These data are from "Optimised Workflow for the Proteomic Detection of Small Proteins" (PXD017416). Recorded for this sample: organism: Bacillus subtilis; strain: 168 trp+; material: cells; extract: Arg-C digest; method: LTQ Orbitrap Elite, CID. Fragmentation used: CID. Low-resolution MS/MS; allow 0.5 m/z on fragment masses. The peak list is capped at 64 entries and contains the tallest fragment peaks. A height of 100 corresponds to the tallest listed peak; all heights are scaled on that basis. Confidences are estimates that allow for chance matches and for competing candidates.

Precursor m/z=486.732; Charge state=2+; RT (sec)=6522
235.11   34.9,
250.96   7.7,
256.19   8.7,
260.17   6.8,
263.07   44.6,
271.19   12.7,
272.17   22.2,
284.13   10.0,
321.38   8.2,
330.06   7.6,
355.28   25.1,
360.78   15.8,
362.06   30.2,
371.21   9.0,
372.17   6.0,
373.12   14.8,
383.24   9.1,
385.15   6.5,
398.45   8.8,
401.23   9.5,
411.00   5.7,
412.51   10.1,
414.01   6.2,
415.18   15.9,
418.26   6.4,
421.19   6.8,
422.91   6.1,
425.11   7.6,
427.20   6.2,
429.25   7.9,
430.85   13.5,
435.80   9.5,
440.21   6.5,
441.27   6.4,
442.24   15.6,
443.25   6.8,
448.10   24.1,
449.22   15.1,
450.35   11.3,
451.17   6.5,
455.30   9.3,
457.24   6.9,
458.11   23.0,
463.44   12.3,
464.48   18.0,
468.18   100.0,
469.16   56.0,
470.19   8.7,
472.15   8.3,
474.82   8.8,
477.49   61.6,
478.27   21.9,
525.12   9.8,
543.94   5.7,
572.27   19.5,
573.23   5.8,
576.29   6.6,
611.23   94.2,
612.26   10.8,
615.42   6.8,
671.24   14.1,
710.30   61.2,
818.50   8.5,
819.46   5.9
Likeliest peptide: DFVYSWR (very likely)
Modifications: none
Chemical formula: C47H61N11O12
Share of listed intensity explained: 34%
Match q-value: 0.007
Precursor neutral mass: 971.449 Da
Peak labels: 448.10 -> y3+, 611.23 -> y4+, 710.30 -> y5+, 429.25 -> y6++, 263.07 -> b2+, 362.06 -> b3+, 525.12 -> b4+, 235.11 -> a2+, 477.49 -> p-H2O++